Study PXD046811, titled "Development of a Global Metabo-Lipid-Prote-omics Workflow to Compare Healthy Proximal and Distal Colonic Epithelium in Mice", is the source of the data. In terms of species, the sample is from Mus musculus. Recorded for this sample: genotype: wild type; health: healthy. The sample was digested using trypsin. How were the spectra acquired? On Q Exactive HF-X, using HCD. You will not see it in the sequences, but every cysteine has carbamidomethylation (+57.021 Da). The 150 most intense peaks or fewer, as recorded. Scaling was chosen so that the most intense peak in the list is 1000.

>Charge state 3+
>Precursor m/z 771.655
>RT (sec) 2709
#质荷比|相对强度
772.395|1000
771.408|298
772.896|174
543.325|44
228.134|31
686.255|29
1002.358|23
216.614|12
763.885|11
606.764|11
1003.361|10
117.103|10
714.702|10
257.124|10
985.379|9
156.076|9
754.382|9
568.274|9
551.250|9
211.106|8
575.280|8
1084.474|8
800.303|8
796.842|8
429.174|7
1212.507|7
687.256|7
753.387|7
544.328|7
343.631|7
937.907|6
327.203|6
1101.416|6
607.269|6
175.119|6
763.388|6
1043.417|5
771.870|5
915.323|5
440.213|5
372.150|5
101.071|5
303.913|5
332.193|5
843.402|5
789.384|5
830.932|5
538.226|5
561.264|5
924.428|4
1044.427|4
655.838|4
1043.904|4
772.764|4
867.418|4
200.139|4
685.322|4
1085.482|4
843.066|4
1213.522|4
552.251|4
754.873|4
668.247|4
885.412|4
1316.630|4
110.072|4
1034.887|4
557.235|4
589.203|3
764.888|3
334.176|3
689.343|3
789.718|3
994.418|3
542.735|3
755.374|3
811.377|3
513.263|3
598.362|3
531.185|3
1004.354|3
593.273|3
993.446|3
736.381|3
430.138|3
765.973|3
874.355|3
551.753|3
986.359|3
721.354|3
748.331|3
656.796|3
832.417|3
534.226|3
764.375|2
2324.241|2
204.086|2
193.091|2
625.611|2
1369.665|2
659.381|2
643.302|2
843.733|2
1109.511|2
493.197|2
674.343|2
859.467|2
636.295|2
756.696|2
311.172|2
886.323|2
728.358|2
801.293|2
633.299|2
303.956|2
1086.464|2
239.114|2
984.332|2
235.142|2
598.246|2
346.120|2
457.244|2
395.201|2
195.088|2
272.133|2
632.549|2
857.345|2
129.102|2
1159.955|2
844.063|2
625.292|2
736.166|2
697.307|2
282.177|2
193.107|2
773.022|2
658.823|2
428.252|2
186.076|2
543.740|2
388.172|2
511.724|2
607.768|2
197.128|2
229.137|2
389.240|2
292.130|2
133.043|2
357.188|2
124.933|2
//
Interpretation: VQVTGHNMGCQVSDNPCGN[Deamidated]TH
Match confidence: 99%
Alternatives: none
Chemical formula: C90H141N31O35S3 | Theoretical neutral mass: 2311.9368 Da | Intensity explained: 13% | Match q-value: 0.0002 | Measured neutral mass: 2311.943 Da
Peaks accounted for:
101.071,Q immonium
110.072,H immonium
133.043,C(cam) immonium
156.076,y1
195.088,internal-GH
200.139,a2
211.106,b2-17
228.134,b2
229.137,b2 13C
239.114,y2-18
257.124,y2
327.203,b3
343.631,y6^2+
346.120,internal-GCQ
372.150,y3
395.201,internal-VTGH
428.252,b4
429.174,y4
430.138,internal-PCGN[Deamidated]
531.185,internal-PCGN[Deamidated]T
534.226,b10-17^2+
542.735,b10^2+
589.203,y5
598.246,b11-17^2+
606.764,b11^2+
607.269,b11^2+ 13C
607.768,b11^2+ 13C2
668.247,y6-18
686.255,y6
687.256,y6 13C
736.381,b7
748.331,b14-18^2+
765.973,prec-17^3+
800.303,y7
867.418,b8
915.323,y8
924.428,b9
984.332,y9-18
985.379,y18-17^2+
1002.358,y9
1003.361,y9 13C
1034.887,y19-17^2+
1043.417,y19^2+
1084.474,b10
1085.482,b10 13C
1101.416,y10
1212.507,b11